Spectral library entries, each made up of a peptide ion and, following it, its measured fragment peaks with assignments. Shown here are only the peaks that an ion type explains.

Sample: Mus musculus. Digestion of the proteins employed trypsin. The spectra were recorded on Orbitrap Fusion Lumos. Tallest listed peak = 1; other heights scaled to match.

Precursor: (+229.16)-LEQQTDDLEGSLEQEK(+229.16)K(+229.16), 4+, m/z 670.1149
102.055/0.27 [E immonium]
230.170/0.90 [intact tag]
343.254/0.40 [b(1)]
367.270/0.48 [y(2)(2+)]
376.275/0.45 [y(1)]
431.791/0.53 [y(3)(2+)]
472.296/0.83 [b(2)]
551.829/0.26 [y(5)-NH3(2+)]
600.355/1.00 [b(3)]
680.398/0.38 [y(8)-NH3(2+)]
688.909/0.58 [y(8)(2+)]
744.919/0.78 [y(9)-NH3(2+)]
753.430/0.35 [y(9)(2+)]
916.489/0.20 [y(12)-NH3(2+)]
Confidence: 98%

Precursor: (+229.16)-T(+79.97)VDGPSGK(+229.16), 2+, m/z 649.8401
230.170/0.14 [intact tag]
376.275/0.03 [y(1)]
411.184/0.05 [b(1)]
412.275/0.05 [b(2)-H3PO4]
433.297/0.04 [y(2)]
520.329/0.01 [y(3)]
527.302/0.11 [b(3)-H3PO4]
584.323/0.02 [b(4)-H3PO4]
600.852/1.00 [precursor-H3PO4(2+)]
617.381/0.07 [y(4)]
625.279/0.09 [b(3)]
640.835/0.08 [precursor-H2O(2+)]
656.392/0.02 [y(5)-H2O]
674.403/0.34 [y(5)]
682.300/0.01 [b(4)]
789.430/0.09 [y(6)]
888.497/0.09 [y(7)]
Confidence: 99%

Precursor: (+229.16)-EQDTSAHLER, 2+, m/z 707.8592
110.071/0.56 [H immonium]
175.119/0.96 [y(1)]
230.170/0.75 [intact tag]
304.162/0.14 [y(2)]
331.218/0.25 [a(1)]
359.212/0.52 [b(1)]
487.271/0.20 [b(2)]
499.740/0.74 [b(7)(2+)]
537.277/0.13 [y(4)-NH3]
556.281/0.30 [b(8)(2+)]
602.298/0.91 [b(3)]
620.804/0.31 [b(9)(2+)]
698.855/0.55 [precursor-H2O(2+)]
699.348/0.47 [precursor-NH3(2+)]
703.339/0.11 [b(4)]
712.374/0.17 [y(6)]
790.377/0.40 [b(5)]
813.420/1.00 [y(7)]
833.417/0.21 [a(6)]
843.404/0.12 [b(6)-H2O]
861.414/0.98 [b(6)]
928.447/0.29 [y(8)]
998.473/0.35 [b(7)]
1039.478/0.11 [y(9)-NH3]
1056.504/0.42 [y(9)]
1111.558/0.16 [b(8)]
1240.592/0.34 [b(9)]
Confidence: 99%

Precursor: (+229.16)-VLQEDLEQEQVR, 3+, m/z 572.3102
101.071/0.10 [Q immonium]
102.055/0.12 [E immonium]
175.119/0.19 [y(1)]
230.113/0.07 [int QE-CO]
230.170/0.21 [intact tag]
240.098/0.10 [int QE-H2O]
258.108/0.09 [int QE]
274.187/0.08 [y(2)]
301.244/0.07 [a(1)]
329.239/0.25 [b(1)]
402.246/0.16 [y(3)]
442.322/0.44 [b(2)]
531.288/0.29 [y(4)]
570.381/0.45 [b(3)]
642.320/0.14 [y(5)-NH3]
659.347/0.55 [y(5)]
682.396/0.06 [b(4)-NH3]
699.423/0.13 [b(4)]
770.378/0.13 [y(6)-H2O]
788.389/0.47 [y(6)]
797.424/0.07 [b(5)-NH3]
814.450/1.00 [b(5)]
901.472/0.14 [y(7)]
927.533/0.13 [b(6)]
1016.500/0.08 [y(8)]
1056.576/0.08 [b(7)]
Confidence: 99%

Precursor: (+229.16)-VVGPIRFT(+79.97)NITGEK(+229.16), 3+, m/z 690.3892
120.081/0.33 [F immonium]
230.170/0.57 [intact tag]
301.243/0.11 [a(1)]
329.239/0.19 [b(1)]
376.275/0.34 [y(1)]
426.286/0.12 [b(6)(2+)]
428.306/0.09 [b(2)]
485.328/0.11 [b(3)]
541.339/0.30 [b(8)-H3PO4(2+)]
562.339/0.19 [y(3)]
598.361/0.09 [b(9)-H3PO4(2+)]
657.731/1.00 [precursor-H3PO4(3+)]
663.387/0.32 [y(4)]
684.720/0.11 [precursor-NH3(3+)]
772.442/0.08 [y(12)-H3PO4(2+)]
772.944/0.11 [y(12)-H3PO4(2+) M+1]
776.471/0.10 [y(5)]
821.976/0.11 [y(13)-H3PO4(2+)]
822.478/0.20 [y(13)-H3PO4(2+) M+1]
890.513/0.21 [y(6)]
Confidence: 99%